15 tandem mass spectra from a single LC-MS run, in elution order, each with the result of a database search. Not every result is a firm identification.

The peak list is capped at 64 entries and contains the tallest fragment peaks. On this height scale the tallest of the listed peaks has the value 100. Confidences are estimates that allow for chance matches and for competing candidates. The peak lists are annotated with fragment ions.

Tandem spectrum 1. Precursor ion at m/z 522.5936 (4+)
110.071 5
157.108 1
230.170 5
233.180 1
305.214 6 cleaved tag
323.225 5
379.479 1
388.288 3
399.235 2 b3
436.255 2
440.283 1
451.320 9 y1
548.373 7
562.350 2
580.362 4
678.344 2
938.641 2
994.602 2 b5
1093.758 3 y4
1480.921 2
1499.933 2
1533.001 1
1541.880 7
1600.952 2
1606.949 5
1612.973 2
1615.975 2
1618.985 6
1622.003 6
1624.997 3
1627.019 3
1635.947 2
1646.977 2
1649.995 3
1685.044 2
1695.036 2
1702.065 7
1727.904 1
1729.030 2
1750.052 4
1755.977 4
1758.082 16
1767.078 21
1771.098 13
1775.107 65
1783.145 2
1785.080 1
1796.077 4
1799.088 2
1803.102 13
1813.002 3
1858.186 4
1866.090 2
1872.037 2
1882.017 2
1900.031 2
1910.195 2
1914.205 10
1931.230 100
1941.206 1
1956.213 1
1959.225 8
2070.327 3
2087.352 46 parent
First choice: RLEYK(tmtpro)PIK(tmtpro)K(tmtpro) [tentative, 55%]

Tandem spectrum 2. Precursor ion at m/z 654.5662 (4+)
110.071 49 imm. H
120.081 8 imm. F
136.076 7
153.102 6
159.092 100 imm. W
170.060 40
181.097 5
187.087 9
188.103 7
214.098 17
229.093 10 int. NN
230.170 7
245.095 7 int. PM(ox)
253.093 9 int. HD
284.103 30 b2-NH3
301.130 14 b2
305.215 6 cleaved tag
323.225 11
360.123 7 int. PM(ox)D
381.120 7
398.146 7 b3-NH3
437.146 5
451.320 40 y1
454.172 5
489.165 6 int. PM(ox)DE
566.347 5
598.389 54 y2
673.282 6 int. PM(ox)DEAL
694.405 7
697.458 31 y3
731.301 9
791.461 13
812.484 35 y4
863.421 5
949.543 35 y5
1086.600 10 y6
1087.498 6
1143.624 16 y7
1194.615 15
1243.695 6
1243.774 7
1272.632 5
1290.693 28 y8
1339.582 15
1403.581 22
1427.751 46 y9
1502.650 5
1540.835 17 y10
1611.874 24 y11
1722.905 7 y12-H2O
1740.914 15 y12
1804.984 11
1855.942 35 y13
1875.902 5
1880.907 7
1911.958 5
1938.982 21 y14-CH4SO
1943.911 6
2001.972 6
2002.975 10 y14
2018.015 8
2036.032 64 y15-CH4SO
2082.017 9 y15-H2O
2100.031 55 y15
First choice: WNNTPM(ox)DEALHFGHHDVFK(tmtpro) [good, 90%]; or WNNTP(ox)MDEALHFGHHDVFK(tmtpro) [speculative, 10%]
Localization is not certain.
PTMs: oxidation on M6 and a TMTpro tag on K19
Order not fixed by the main ion series: W1-N2, N3-T4

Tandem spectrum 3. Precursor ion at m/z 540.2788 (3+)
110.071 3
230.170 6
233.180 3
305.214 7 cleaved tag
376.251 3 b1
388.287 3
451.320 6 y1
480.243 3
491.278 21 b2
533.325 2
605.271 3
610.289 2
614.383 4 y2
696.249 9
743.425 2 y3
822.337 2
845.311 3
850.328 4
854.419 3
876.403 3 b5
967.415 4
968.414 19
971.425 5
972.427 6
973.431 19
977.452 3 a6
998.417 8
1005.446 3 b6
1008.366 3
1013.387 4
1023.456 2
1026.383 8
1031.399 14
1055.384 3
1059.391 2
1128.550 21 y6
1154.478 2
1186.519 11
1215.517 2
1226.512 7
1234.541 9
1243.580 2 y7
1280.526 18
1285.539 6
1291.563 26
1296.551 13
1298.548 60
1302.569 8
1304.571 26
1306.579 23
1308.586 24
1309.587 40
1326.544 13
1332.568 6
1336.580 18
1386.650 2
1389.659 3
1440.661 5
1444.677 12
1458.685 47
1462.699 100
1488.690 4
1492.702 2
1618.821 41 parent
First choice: (tmtpro)-ADFSEEYK(tmtpro) and a sodium ion in place of a proton (+21.982 Da), position not fixed by the fragments [tentative, 40%]

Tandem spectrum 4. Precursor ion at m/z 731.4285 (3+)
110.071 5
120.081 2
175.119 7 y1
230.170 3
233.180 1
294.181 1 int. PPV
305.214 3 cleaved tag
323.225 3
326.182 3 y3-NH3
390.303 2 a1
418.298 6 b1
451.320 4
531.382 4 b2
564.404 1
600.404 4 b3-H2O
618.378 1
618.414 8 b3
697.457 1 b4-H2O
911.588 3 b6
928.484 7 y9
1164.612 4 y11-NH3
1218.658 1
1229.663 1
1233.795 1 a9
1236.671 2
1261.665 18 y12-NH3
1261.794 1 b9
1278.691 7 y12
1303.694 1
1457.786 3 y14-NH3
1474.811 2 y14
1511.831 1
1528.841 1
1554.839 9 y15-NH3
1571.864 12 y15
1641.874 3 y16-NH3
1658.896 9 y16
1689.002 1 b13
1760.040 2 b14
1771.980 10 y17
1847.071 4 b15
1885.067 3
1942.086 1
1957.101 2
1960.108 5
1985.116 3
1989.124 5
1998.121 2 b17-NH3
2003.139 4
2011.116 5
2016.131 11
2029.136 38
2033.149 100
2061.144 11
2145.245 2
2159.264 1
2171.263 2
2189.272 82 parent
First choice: (tmtpro)-LISPPVPPRPTQTASPAR as its M+3 isotope [good, 90%]
PTMs: a TMTpro tag on the N-terminus
Order not fixed by the main ion series: P5-V6, P7-R9, P10-T13, P16-A17

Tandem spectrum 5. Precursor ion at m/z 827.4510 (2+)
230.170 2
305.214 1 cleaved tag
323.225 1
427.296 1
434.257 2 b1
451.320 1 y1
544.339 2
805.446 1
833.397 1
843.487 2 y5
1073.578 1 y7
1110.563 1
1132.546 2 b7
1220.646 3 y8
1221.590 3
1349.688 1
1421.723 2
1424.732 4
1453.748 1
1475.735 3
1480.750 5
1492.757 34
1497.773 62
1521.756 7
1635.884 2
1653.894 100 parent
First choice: (tmtpro)-EFTEAVEAK(tmtpro), carrying a sodium ion in place of a proton (+21.982 Da) at an undetermined site [tentative, 40%]

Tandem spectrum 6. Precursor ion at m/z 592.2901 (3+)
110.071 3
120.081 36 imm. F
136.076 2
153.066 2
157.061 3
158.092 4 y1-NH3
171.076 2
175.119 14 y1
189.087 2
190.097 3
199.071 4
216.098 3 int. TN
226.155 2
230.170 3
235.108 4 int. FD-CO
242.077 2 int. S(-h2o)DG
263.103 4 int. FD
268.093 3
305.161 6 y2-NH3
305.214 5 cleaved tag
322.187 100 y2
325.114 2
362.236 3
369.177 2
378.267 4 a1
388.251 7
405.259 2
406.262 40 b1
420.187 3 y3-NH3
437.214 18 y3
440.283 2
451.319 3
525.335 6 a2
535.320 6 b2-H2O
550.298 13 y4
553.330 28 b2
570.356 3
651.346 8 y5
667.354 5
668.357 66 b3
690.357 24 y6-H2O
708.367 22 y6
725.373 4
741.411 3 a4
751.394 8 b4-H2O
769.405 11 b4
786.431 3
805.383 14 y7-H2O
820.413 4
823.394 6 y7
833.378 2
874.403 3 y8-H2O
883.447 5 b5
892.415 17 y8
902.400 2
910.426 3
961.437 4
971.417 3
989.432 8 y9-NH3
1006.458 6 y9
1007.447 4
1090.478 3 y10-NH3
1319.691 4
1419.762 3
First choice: (tmtpro)-TFDTNS(-h2o)DGTIDFR [fair, 70%]; or (tmtpro)-TFDTNSD(-h2o)GTIDFR [speculative, 20%]
Localization is not certain.

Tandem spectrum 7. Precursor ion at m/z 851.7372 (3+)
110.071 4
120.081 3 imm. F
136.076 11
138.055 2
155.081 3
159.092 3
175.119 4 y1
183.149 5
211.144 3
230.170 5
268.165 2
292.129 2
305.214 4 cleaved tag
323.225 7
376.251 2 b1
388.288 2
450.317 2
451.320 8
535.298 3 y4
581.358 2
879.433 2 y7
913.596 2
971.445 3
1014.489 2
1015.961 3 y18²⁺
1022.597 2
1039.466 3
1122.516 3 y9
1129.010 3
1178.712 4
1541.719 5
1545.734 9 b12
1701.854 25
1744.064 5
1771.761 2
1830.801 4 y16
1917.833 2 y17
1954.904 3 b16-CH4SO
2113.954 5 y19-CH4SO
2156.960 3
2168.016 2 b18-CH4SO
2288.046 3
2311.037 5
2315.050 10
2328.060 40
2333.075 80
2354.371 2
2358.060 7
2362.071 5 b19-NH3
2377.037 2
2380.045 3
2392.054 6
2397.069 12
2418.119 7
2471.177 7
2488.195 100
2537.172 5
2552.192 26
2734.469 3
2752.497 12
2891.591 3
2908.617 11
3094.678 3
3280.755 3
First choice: (tmtpro)-AM(ox)LSGPGQFAENETNEVNFR with a sodium ion in place of a proton (+21.982 Da) (unlocalised) [tentative, 40%]

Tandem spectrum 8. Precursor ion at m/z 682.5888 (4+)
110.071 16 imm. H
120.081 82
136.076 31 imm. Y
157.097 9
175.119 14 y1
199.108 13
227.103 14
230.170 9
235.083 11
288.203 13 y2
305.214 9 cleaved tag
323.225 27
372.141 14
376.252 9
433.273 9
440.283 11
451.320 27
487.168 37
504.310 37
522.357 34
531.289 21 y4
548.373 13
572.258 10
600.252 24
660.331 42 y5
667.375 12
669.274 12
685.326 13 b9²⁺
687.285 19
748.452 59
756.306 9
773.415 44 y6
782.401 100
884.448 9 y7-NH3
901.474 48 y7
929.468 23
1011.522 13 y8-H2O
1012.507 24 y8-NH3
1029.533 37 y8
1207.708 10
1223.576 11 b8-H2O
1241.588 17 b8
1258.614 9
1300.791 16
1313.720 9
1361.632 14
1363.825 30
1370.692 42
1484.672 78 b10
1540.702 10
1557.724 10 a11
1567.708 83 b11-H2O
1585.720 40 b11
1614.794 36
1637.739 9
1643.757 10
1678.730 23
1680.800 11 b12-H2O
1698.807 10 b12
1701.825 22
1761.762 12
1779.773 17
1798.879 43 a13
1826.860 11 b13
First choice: (tmtpro)-HN(-nh3)HDLSSYQDTIQQLENELR [tentative, 55%]; or (tmtpro)-HNHDLSSYQ(-nh3)DTIQQLENELR [speculative, 10%]
Localization is not certain.

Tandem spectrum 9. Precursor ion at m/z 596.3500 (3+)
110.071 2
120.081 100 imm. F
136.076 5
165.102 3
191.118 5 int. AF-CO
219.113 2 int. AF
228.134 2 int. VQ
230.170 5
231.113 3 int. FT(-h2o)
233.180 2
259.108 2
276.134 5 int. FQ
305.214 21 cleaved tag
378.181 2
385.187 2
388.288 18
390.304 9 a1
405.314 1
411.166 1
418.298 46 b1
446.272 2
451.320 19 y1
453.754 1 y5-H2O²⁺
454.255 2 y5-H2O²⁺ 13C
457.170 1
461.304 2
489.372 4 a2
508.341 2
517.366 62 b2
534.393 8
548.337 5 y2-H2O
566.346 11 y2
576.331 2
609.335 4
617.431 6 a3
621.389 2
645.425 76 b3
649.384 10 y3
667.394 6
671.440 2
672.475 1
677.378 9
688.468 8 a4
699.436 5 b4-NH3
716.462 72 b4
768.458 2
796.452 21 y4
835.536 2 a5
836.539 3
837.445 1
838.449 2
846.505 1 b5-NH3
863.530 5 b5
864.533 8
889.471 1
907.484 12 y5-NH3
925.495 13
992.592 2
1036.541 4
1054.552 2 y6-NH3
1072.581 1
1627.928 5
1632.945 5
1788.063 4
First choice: (tmtpro)-LVQAFQFT(-h2o)DK(tmtpro) [fair, 65%]

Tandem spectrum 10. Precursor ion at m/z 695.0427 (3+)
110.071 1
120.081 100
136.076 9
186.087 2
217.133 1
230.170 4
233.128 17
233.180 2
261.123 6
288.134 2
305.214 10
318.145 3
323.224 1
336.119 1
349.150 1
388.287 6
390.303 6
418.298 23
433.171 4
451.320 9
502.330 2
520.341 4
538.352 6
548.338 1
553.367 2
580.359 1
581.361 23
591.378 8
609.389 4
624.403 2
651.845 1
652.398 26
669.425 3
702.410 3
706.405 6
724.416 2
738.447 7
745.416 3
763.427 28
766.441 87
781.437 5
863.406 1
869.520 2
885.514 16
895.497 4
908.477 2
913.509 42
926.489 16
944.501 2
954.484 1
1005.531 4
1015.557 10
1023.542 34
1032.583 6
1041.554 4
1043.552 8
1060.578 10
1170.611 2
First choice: not identified

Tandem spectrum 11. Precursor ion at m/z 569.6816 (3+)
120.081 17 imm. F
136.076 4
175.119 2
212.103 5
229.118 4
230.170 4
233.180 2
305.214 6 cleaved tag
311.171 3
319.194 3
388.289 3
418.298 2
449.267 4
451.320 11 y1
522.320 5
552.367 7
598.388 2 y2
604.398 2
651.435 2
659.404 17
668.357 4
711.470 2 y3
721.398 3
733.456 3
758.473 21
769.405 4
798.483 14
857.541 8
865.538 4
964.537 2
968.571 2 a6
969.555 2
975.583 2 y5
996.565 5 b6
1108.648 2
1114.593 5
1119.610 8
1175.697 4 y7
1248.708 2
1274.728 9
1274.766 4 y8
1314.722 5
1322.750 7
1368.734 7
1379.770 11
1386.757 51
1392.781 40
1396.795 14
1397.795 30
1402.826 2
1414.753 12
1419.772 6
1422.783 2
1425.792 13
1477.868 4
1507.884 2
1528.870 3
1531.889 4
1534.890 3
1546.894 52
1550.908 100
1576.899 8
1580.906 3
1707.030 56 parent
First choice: (tmtpro)-QVTVLELFK(tmtpro), carrying a sodium ion in place of a proton (+21.982 Da) at an undetermined site [tentative, 40%]

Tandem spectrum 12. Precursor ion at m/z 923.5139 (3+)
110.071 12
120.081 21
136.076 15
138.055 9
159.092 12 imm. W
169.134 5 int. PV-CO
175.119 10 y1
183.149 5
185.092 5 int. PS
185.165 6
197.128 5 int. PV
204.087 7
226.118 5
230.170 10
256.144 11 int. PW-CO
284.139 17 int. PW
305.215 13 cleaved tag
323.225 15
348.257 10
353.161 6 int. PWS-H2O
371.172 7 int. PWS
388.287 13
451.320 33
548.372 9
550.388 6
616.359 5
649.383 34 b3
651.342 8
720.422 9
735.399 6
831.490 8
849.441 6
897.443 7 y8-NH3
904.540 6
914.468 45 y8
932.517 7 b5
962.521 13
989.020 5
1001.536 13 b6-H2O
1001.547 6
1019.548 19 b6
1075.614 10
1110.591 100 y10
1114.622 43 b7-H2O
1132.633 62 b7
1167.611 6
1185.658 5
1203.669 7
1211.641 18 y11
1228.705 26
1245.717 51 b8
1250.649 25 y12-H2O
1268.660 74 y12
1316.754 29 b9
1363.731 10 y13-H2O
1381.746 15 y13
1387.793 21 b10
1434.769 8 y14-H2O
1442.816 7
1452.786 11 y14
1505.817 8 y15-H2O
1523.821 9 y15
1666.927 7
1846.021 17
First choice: K(tmtpro)TDPWSLLAALGTPVPSDLQAQR [firm, 99%]
PTMs: a TMTpro tag on K1
Order not fixed by the main ion series: K1-D3, P4-W5, P14-V15, P16-Q22

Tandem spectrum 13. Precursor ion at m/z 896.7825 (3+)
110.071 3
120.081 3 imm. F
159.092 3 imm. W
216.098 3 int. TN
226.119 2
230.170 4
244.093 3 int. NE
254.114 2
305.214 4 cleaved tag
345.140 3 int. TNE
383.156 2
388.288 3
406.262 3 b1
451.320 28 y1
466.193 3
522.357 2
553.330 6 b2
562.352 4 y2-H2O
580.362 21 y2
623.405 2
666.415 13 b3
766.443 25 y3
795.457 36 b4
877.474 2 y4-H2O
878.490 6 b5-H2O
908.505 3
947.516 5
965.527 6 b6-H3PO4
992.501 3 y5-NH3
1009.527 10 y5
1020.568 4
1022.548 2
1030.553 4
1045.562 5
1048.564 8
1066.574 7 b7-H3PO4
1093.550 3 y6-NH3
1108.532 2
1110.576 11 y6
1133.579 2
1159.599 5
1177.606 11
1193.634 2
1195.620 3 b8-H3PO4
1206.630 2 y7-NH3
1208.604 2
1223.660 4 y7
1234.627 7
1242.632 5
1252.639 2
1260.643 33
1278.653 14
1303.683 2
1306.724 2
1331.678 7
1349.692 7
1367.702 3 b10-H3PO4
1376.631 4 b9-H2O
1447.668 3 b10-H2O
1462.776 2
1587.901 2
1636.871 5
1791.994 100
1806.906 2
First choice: (tmtpro)-TFLETS(ph)TETALTNEWEK(tmtpro) [tentative, 55%]; or (tmtpro)-TFLET(ph)STETALTNEWEK(tmtpro) [speculative, 30%]; or (tmtpro)-TFLETST(ph)ETALTNEWEK(tmtpro) [speculative, 10%]
Localization is not certain.

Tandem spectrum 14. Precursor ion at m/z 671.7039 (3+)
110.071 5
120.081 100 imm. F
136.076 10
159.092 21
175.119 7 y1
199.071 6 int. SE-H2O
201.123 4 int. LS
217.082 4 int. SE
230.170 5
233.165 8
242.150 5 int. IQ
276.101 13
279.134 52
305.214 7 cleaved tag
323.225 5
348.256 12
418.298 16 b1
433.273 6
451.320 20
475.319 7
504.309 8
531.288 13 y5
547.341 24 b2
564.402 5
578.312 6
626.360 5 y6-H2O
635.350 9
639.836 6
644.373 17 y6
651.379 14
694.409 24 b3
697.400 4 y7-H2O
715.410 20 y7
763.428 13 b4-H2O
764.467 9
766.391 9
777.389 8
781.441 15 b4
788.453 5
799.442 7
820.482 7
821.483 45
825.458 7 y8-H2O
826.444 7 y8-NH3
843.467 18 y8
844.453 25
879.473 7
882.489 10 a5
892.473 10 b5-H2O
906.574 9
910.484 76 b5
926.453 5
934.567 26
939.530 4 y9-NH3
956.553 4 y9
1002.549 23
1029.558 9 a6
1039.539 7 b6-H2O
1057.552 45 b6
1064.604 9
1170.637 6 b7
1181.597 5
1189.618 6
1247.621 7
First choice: (tmtpro)-IEFSEFIQALSVT(-h2o)SR [speculative, 35%]; or (tmtpro)-IEFSEFIQALS(-h2o)VTSR [speculative, 25%]; or (tmtpro)-IEFSEFIQALSVTS(-h2o)R [speculative, 25%]
Localization is not certain.

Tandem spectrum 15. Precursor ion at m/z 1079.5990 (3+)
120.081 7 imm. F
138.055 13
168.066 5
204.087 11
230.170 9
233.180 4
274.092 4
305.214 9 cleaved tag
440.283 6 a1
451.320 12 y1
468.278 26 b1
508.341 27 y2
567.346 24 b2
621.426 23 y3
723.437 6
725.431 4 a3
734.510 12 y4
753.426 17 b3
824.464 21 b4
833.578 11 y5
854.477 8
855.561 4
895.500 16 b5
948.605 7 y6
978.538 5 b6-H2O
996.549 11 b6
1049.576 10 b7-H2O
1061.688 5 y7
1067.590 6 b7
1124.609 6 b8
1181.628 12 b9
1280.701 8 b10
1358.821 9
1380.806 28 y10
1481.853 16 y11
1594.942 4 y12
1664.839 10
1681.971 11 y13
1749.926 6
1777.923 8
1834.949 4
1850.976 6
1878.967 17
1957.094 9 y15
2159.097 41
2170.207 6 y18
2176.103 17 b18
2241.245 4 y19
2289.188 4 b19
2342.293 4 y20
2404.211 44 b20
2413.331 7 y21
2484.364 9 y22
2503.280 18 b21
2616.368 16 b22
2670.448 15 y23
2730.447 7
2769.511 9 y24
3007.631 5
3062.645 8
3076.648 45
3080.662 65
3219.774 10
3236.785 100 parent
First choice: (tmtpro)-YVWAATAGGVFQSITPAEIDVIIGK(tmtpro) with a sodium ion in place of a proton (+21.982 Da); the site is not settled [good, 90%]

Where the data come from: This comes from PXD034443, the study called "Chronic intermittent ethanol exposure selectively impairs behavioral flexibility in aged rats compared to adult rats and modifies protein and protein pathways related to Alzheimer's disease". The material is from Rattus norvegicus. Sample conditions: material: hippocampus; time: young adult (8 weeks old at start); tmt mix: ethanol gavage and water gavage rats; fraction: 17. Protein digestion was performed with trypsin. Note that the instrument was Q Exactive HF.